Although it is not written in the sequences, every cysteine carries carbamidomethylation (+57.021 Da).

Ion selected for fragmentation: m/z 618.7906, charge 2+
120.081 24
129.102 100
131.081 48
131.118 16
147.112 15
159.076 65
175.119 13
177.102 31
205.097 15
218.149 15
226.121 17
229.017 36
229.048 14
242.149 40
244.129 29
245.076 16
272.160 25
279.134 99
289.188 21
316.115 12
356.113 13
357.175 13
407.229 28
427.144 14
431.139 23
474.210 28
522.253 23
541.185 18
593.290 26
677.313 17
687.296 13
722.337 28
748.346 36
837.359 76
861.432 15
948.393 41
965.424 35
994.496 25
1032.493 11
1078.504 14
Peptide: SALQDEADKPY
Posterior probability: 99%
Mods: none; Calculated monoisotopic mass: 1235.5670 Da; Error: -0.3 ppm; Backbone bonds with an ion: 8 of 10; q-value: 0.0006; From protein: Protein piccolo (PCLO, Q9Y6V0); Protein's organism: Homo sapiens; Measured neutral mass: 1235.567 Da; Order not fixed by the main ion series: S1-A2, P10-Y11
Assigned peaks: 279.134 (y2), 837.359 (y7), 159.076 (b2), 131.081 (a2), 948.393 (y8-NH3), 242.149 (internal LQ), 965.424 (y8), 244.129 (internal DK), 474.210 (y8-H2O²⁺), 722.337 (y6), 407.229 (y3), 593.290 (y5), 272.160 (b3), 522.253 (y4), 431.139 (internal DEAD), 245.076 (internal DE), 1078.504 (y9), 357.175 (internal LQD), 316.115 (internal DEA)

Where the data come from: Species: Homo sapiens. Recorded for this sample: material: frontal cortex; clinical group: Alzheimer's disease. For digestion, trypsin was used. Instrument and fragmentation method: Orbitrap Eclipse, HCD.